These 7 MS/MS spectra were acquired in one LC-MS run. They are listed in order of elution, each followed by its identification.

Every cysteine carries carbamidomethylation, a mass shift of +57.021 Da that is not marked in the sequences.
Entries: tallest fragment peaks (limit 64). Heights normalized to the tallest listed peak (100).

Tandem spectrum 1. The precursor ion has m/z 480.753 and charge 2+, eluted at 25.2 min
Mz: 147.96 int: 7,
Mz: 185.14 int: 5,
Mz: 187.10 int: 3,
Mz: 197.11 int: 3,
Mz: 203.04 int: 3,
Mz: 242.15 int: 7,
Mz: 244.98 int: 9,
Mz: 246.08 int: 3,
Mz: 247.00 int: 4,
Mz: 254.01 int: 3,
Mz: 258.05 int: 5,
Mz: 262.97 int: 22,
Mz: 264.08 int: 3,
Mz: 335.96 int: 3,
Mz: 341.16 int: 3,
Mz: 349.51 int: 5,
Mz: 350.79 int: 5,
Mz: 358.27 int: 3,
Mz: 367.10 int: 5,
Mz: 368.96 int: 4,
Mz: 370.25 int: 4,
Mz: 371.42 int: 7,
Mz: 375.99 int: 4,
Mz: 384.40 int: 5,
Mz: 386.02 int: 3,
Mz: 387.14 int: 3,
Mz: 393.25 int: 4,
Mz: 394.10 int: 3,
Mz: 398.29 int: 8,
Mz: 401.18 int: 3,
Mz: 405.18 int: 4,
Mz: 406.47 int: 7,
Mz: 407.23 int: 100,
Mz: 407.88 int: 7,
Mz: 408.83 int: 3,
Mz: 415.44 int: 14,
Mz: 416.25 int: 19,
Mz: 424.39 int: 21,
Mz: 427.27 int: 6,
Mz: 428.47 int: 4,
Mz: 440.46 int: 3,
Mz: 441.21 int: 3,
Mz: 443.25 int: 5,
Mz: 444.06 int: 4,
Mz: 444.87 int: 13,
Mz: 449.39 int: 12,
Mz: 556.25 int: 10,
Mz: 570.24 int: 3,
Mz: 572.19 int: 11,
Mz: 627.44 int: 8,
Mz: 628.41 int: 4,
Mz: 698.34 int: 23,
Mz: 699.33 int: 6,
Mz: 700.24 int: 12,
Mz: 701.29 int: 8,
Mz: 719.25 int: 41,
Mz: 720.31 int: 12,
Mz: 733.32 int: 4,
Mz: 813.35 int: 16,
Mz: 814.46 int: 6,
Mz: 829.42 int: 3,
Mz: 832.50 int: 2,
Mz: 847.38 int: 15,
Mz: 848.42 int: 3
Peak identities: y1 +E 147.96, y2 +D 262.97, y4 +AA 405.18, y7 +KGE 719.25, y8 +K 847.38, y8++ 424.39, b2 +IK 242.15, b3 +K 370.25, b4 +G 427.27, b5 +E 556.25, b6 +A 627.44, b7 +A 698.34, b8 +D 813.35, b8++ 407.23, y2-H2O 244.98, y8-H2O 829.42, b6 isotope 628.41, b7 isotope 699.33, y7 isotope 720.31, b8 isotope 814.46, y8 isotope 848.42
Peptide call: IKKGEAADE
Conf.: 99%
Neutral mass: 959.491 Da

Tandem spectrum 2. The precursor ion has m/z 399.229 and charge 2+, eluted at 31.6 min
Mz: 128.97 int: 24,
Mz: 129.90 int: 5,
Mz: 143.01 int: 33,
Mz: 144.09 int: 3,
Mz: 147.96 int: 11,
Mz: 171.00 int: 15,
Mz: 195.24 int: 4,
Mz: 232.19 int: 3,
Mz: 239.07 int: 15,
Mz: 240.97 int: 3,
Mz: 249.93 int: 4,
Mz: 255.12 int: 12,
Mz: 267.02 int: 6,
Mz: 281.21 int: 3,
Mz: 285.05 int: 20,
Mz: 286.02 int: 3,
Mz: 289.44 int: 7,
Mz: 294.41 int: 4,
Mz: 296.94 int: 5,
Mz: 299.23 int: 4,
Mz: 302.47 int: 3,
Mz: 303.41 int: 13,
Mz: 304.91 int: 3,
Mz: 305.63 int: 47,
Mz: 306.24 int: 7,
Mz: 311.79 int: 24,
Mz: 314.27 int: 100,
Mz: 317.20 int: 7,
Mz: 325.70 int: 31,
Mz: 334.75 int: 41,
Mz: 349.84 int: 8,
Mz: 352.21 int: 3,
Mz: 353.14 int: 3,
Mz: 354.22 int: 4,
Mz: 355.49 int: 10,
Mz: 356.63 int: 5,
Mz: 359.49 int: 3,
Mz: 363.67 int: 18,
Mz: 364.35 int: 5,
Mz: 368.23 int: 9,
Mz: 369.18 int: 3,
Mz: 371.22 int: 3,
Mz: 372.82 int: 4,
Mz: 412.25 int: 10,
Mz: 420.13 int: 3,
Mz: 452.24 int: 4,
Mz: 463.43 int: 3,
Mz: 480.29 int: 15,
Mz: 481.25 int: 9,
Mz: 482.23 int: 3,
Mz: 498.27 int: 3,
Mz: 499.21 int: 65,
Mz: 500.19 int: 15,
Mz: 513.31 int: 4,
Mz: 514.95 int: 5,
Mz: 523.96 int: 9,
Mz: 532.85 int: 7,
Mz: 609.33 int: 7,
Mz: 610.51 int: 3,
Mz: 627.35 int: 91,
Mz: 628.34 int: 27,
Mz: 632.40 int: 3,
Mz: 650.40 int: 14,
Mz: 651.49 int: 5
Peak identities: y1 +E 147.96, y2 +H 285.05, y4 +LT 499.21, y5 +K 627.35, y5++ 314.27, y6++ +V 363.67, b2 +AV 171.00, b3 +K 299.23, b4 +L 412.25, b5 +T 513.31, b6 +H 650.40, b6++ 325.70, y5-H2O 609.33, b3-H2O 281.21, b6-H2O 632.40, a2 143.01, y4 isotope 500.19, y5-H2O isotope 610.51, y5 isotope 628.34, b6 isotope 651.49
Peptide call: AVKLTHE
Conf.: 99%
Neutral mass: 796.443 Da

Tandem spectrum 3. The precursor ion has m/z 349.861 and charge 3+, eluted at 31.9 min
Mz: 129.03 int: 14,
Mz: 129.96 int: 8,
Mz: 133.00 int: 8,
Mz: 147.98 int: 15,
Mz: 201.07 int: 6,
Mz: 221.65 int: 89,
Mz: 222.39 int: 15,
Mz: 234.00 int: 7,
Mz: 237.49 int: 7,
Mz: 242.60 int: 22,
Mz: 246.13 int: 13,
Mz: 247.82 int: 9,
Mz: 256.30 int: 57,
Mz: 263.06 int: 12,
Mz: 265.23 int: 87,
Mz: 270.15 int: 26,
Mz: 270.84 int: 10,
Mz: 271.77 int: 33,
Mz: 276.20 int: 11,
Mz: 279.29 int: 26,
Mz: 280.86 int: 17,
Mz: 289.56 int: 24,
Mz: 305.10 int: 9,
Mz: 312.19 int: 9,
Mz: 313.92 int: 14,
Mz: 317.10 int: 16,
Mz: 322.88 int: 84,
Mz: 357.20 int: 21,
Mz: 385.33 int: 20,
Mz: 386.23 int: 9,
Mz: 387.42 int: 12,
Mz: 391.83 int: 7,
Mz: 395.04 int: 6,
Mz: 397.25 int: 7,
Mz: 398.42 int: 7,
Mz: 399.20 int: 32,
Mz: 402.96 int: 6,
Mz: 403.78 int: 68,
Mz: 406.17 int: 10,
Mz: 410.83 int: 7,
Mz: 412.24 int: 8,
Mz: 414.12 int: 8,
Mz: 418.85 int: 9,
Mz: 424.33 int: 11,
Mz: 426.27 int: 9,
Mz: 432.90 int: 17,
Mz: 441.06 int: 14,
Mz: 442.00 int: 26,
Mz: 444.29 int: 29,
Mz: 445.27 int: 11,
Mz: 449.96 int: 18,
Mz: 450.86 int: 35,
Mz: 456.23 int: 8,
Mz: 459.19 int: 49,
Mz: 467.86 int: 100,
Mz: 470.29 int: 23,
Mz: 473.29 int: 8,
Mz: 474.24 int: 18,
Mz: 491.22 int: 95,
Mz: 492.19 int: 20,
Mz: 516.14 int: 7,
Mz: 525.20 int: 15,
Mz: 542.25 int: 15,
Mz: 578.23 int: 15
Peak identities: y1 +E 147.98, y2 +Q 276.20, y4 +SK 491.22, y4++ 246.13, y5 +S 578.23, y5++ 289.56, y7++ +DI 403.78, y8++ +K 467.86, b3 +IKD 357.20, b4 +I 470.29, b5++ +S 279.29, b6++ +S 322.88, b8++ +KQ 450.86, y4-H2O 473.29, y4 isotope 492.19
Peptide call: IKDISSKQE
Conf.: 99%
Neutral mass: 1046.561 Da

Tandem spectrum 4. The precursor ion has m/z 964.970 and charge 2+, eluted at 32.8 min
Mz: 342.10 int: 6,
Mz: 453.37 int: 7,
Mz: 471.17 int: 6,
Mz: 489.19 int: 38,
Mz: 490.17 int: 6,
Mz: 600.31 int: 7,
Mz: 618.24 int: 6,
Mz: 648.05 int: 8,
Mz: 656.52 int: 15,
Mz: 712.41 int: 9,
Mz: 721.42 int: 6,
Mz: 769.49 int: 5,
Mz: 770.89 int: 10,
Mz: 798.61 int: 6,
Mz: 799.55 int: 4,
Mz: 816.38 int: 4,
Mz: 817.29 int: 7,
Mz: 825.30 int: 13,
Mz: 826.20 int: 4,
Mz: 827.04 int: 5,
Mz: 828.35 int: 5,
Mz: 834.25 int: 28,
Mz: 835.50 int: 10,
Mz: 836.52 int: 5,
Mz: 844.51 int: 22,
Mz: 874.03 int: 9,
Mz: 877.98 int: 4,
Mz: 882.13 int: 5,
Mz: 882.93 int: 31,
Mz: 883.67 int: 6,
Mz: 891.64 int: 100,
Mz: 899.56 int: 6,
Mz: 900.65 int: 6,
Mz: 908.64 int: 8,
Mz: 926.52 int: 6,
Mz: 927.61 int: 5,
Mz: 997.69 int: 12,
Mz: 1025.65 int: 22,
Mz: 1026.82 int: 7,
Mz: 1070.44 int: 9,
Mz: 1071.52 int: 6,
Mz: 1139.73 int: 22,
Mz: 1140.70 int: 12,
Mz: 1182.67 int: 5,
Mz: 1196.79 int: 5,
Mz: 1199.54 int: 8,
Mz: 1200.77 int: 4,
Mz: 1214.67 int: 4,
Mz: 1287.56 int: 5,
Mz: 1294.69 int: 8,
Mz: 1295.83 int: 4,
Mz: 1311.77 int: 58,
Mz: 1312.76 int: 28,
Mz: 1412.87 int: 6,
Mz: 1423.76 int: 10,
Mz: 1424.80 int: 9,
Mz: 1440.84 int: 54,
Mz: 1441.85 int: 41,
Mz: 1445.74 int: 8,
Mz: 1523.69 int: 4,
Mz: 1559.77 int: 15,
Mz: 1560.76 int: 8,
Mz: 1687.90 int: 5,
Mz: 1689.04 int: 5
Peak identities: y4 489.19, y5 +E 618.24, y11 1287.56, y13 +SA 1445.74, y14 +N 1559.77, y15 +K 1687.90, y15++ 844.51, b7 798.61, b8 +Q 926.52, b9 +V 1025.65, b10 +N 1139.73, b11 +G 1196.79, b12 +D 1311.77, b12++ 656.52, b13 +E 1440.84, b14++ +P 769.49, b15++ +E 834.25, b16++ +D 891.64, y4-H2O 471.17, y5-H2O 600.31, y16-H2O++ 899.56, b8-H2O 908.64, b12-NH3 1294.69, b13-NH3 1423.76, a9 997.69, a13 1412.87, y4 isotope 490.17, b7 isotope 799.55, b9 isotope 1026.82, b10 isotope 1140.70, b12-NH3 isotope 1295.83, b12 isotope 1312.76, b13-NH3 isotope 1424.80, b13 isotope 1441.85, y14 isotope 1560.76, y15 isotope 1689.04
Peptide call: IKKNSARQVNGDEPEDE
Conf.: 99%
Neutral mass: 1927.925 Da

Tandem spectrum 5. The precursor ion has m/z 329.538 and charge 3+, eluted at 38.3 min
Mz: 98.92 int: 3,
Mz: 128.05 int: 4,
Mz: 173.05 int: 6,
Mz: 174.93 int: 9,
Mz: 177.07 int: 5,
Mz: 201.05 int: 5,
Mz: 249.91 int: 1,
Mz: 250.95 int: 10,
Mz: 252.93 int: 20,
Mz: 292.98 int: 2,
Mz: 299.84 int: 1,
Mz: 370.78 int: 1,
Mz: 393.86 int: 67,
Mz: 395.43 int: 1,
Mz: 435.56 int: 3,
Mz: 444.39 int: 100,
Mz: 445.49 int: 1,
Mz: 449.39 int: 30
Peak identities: y7++ 393.86, y8++ +T 444.39, b7-H2O+++ 250.95, a2 173.05
Peptide call: VTARVIKAE
Conf.: 90%
Neutral mass: 985.592 Da

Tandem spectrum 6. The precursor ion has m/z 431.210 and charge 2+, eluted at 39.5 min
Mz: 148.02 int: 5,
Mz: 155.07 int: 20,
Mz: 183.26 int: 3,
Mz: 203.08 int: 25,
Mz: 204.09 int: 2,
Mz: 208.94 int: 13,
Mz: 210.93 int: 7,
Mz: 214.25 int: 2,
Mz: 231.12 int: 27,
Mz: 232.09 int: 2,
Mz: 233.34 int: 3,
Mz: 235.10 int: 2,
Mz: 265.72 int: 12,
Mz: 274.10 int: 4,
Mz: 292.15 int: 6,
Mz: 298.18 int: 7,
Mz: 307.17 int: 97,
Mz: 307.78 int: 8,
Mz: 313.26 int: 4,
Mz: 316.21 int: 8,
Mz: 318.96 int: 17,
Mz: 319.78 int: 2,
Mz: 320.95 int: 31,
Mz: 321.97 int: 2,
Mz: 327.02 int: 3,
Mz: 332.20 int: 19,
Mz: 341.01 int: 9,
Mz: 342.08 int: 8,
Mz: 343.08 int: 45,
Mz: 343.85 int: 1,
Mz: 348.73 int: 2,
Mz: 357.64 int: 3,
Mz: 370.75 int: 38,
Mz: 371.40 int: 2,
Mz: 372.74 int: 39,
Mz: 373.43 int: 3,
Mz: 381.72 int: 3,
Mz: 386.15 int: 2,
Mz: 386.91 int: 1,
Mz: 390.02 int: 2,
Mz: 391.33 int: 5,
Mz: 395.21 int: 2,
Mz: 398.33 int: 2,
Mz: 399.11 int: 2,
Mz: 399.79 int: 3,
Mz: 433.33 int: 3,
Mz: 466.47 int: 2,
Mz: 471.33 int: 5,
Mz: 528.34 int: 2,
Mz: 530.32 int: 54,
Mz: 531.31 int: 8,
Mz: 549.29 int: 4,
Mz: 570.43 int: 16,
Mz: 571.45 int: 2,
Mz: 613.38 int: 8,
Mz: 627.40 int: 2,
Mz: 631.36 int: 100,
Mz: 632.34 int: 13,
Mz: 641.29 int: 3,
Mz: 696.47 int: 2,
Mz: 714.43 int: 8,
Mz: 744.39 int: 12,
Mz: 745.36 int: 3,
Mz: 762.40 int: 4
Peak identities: y1 +E 148.02, y3 +RE 433.33, y4 +P 530.32, y4++ 265.72, y5 +T 631.36, y5++ 316.21, y6 +M 762.40, y6++ 381.72, b2 +VM 231.12, b3 +T 332.20, b6 +PRE 714.43, y5-H2O 613.38, y6-H2O 744.39, y6-H2O++ 372.74, a2 203.08, y4 isotope 531.31, y5 isotope 632.34
Peptide call: VMTPREE
Conf.: 99%
Neutral mass: 860.405 Da

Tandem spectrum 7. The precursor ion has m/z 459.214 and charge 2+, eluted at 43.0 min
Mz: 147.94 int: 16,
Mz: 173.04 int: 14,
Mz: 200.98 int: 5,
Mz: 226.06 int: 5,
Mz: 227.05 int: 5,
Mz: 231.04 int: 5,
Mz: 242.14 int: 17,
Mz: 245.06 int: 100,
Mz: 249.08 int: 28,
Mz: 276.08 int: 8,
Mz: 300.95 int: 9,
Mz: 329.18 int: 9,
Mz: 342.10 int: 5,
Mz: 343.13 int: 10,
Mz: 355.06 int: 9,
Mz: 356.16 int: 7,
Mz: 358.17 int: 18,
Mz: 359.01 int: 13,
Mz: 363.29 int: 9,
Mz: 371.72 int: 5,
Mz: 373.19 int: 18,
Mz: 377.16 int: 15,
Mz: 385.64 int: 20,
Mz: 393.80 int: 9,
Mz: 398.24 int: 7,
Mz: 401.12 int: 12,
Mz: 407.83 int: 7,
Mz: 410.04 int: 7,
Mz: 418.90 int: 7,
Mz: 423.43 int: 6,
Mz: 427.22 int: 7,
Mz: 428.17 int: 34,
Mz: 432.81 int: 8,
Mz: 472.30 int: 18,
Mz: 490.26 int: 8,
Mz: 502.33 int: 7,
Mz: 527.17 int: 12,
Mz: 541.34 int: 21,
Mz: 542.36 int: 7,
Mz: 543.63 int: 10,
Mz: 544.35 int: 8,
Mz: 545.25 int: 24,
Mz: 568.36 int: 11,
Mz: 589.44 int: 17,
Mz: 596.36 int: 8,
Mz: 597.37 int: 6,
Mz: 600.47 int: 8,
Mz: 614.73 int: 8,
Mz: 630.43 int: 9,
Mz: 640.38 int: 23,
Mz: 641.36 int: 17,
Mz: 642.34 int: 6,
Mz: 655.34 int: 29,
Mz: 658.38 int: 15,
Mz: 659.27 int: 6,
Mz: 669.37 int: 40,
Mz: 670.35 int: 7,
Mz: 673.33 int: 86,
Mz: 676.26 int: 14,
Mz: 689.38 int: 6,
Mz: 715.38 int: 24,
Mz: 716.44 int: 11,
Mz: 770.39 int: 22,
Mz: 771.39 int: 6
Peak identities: y1 +E 147.94, y2 +P 245.06, y3 +Q 373.19, y4 +E 502.33, b4 329.18, b6 +SE 545.25, b7 +Q 673.33, b8 +P 770.39, b5-H2O 398.24, b6-H2O 527.17, b7-H2O 655.34, b8 isotope 771.39
Peptide call: VSAASEQPE
Conf.: 99%
Neutral mass: 916.413 Da

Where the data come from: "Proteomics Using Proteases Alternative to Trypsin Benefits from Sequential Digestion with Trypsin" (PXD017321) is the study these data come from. The biological material was derived from Schizosaccharomyces pombe OY26. Sample conditions: strain: oy26; material: whole cell lysate; extract: in-gel digest with GluC. The enzyme used for digestion was Glu-C. Instrument and fragmentation method: LTQ Orbitrap Elite, CID. MS2 resolution: low (0.5 m/z tolerance).